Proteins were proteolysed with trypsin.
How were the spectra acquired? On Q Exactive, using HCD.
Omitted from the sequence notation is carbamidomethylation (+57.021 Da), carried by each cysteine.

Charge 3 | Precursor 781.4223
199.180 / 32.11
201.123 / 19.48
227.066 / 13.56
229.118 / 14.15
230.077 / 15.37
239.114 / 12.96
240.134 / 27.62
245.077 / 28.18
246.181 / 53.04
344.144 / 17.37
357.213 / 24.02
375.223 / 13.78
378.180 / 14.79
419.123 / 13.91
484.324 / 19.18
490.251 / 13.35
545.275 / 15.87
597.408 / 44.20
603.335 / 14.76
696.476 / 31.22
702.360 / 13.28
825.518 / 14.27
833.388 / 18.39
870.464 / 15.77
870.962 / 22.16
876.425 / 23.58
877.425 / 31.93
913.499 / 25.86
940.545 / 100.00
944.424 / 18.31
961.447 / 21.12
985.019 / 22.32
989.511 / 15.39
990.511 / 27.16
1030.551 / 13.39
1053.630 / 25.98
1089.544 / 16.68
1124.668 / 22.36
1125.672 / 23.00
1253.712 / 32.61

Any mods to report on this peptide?
None to report.

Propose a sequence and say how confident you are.
RLTILVEDLAEKQDDIDEVK 0.99

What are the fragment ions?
[(940.545, "b8"), (246.181, "y2"), (597.408, "b5"), (1253.712, "b11"), (696.476, "b6"), (245.077, "ED internal"), (1053.630, "b9"), (357.213, "y3-H2O"), (1125.672, "b10 iso1"), (1124.668, "b10"), (870.962, "b15++ iso1"), (961.447, "y8"), (201.123, "VE-CO internal"), (484.324, "b4"), (833.388, "y7"), (944.424, "y8-NH3"), (344.144, "VED internal"), (1089.544, "y9"), (545.275, "y9++"), (870.464, "b15++"), (603.335, "y5"), (825.518, "b7"), (229.118, "VE internal"), (375.223, "y3"), (227.066, "ED-H2O internal"), (490.251, "y4")]

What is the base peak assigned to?
The signal at m/z 940.545 corresponds to b8, namely the first 8 residues (RLTILVED), charge 1+.

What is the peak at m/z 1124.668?
The annotation at m/z 1124.668 is b10, which stands for the first 10 residues (RLTILVEDLA), charge 1+.